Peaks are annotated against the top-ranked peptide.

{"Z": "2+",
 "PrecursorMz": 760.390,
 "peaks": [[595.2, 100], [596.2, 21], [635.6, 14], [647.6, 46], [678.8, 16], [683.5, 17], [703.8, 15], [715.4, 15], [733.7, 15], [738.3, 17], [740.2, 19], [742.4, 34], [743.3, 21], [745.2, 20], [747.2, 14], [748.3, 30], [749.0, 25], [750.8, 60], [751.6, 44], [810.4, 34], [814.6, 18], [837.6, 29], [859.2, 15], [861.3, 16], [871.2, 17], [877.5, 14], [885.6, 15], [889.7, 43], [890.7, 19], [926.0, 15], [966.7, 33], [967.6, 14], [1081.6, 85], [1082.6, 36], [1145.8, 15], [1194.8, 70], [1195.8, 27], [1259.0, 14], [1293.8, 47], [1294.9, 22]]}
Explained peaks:
- y9, 1081.6
- y10, 1194.8
- y6, 750.8
- y11, 1293.8
- y11^2+, 647.6
- y9 iso1, 1082.6
- y8, 966.7
- y7, 837.6
- y10 iso1, 1195.8
- y11 iso1, 1294.9
- b6, 683.5
- b10, 1145.8
- b8, 885.6
- b11, 1259.0
- y8 iso1, 967.6
- y5, 635.6
Sequence: ILVLDESDEMLSR
Probability correct: 99%
Could also be: -
Monoisotopic mass: 1518.7600 Da
Bond coverage: 9 of 12
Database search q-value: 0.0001
Protein match: RNA helicase (SELMODRAFT_164382, D8QNK4)
Protein's organism: Selaginella moellendorffii
Neutral mass: 1518.765 Da
Order taken from the database: E9-M10, S12-R13

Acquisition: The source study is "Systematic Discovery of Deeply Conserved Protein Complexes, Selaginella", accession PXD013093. The sample was obtained from Selaginella moellendorffii. Protease: trypsin. The data come from Orbitrap Fusion Lumos. Fragment masses are of low resolution, good to about 0.5 m/z.